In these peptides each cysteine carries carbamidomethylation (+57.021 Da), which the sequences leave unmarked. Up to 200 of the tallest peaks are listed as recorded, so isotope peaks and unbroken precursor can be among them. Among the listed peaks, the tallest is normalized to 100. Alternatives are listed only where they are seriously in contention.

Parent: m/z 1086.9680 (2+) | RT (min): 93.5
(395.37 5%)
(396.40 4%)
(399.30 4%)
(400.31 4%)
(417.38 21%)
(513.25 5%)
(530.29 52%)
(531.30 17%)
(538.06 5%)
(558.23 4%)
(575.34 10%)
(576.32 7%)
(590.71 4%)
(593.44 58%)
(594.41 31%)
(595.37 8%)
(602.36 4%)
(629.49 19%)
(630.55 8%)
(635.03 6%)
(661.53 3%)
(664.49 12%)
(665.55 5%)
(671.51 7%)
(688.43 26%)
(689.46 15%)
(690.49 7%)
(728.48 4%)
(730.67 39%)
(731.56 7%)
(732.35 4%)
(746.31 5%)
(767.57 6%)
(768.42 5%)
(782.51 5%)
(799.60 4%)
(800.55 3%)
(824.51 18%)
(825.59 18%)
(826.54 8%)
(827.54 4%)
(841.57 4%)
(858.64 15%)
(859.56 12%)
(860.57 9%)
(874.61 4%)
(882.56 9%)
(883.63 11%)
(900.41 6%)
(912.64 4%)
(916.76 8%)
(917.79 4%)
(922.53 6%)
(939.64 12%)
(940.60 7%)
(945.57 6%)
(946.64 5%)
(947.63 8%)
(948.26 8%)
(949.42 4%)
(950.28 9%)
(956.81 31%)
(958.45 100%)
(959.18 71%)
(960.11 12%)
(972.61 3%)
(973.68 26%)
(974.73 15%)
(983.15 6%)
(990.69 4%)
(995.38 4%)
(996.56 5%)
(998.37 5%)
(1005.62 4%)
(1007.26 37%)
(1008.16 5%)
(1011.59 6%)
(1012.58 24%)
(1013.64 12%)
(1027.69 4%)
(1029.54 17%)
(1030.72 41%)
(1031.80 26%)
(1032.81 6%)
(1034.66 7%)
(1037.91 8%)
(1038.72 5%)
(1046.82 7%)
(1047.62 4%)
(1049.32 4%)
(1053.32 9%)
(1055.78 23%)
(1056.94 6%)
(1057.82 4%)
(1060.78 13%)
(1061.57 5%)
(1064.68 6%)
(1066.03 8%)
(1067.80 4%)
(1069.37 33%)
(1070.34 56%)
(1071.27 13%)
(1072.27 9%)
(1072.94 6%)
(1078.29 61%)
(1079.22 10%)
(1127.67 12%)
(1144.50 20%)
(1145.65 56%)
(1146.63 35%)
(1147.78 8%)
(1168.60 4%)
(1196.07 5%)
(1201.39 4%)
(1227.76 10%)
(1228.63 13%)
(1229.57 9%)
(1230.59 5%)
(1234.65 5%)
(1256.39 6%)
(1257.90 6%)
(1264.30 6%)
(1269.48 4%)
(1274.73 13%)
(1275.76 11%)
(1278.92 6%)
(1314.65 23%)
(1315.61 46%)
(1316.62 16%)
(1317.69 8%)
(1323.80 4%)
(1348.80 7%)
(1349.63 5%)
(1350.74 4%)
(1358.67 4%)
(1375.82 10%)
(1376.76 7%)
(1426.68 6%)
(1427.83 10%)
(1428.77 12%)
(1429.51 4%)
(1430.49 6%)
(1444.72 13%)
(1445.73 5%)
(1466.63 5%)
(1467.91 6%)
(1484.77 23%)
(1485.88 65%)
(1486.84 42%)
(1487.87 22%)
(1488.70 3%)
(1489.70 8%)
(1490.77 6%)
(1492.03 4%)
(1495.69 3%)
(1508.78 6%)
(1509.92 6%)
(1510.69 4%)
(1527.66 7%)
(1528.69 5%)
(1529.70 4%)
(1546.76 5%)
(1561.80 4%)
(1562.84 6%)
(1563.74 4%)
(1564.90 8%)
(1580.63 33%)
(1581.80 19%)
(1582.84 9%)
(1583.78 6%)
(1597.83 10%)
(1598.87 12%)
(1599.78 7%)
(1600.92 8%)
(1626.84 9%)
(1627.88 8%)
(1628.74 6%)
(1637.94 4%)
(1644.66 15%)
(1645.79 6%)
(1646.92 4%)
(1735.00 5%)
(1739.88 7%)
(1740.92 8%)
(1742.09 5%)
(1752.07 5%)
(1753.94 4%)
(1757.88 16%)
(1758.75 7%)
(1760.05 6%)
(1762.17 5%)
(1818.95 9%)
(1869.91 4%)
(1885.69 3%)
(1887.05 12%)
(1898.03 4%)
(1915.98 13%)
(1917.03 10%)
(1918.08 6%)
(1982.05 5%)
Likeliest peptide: CPPGYIGLSCQ[Deamidated]DCAPGYTR
Est. probability: 0.98
Monoisotopic mass: 2171.9074 Da
Error: +6.4 ppm
Matched intensity: 29%
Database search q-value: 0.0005
Protein match: Basement membrane-specific heparan sulfate proteoglycan core protein (HSPG2, P98160)
Location: 1532-1550
Protein's organism: Homo sapiens
Order not fixed by the main ion series: G4-Y5, C10-Q11, P15-R19
Peak labels:
593.44 y5
664.49 y6
824.51 y7
939.64 y8
1228.63 y10
1315.61 y11
1428.77 y12
1485.88 y13
1598.87 y14
1818.95 y16
1915.98 y17
958.45 y17²⁺
1007.26 y18²⁺
575.34 b5
688.43 b6
858.64 b8
945.57 b9
1234.65 b11
1580.63 b14
1078.29 precursor-H2O²⁺
665.55 y6+i
689.46 b6+i
940.60 y8+i
1229.57 y10+i
1316.62 y11+i
1486.84 y13+i
1599.78 y14+i
1917.03 y17+i

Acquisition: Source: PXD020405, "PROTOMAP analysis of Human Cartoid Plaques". Sample source (organism): Homo sapiens. Experimental condition: material: carotid atherosclerotic plaque tissue; clinical group: carotid atherosclerosis; method: SDS-PAGE in-gel tryptic digest, label-free LC-MS/MS; fraction: gel band 4. The protein sample was treated with trypsin for digestion. Fragmentation type: CID. MS2 resolution: low (0.5 m/z tolerance).